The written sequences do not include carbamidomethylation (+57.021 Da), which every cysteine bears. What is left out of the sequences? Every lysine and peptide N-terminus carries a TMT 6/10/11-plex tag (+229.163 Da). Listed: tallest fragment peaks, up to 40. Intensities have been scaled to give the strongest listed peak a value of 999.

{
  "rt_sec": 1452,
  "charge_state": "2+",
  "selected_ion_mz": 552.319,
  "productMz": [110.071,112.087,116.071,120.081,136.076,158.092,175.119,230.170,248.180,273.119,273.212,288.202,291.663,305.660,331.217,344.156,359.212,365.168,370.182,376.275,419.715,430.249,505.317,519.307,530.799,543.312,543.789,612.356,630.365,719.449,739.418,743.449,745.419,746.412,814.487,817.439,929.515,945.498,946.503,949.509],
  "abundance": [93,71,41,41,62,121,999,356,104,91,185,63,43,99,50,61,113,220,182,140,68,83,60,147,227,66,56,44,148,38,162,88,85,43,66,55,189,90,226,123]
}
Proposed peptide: EALSLADR
ID confidence: 99%
Modified residues: only the fixed ones
Bonds covered: 6 of 7
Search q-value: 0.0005
Order not fixed by the main ion series: L3-S4
Ions assigned: 112.09 = R-NH3 immonium, 158.09 = y1-NH3, 175.12 = y1, 230.17 = tag ion, 273.12 = y2-NH3, 331.22 = a1, 344.16 = y3-NH3, 359.21 = b1, 430.25 = b2, 543.31 = p-H2O++, 612.36 = b4-H2O, 630.37 = b4, 743.45 = b5, 745.42 = y7, 814.49 = b6, 929.52 = b7

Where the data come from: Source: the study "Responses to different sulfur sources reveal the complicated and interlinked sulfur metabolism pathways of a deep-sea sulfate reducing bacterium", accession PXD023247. The material is from Oceanidesulfovibrio marinus. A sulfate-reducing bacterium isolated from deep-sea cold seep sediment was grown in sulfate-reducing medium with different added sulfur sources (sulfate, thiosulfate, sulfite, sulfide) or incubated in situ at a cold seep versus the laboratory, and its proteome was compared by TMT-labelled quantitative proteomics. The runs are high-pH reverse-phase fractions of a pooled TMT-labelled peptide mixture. Digestion protease: trypsin. Precursors were fragmented using HCD; instrument: Q Exactive Plus.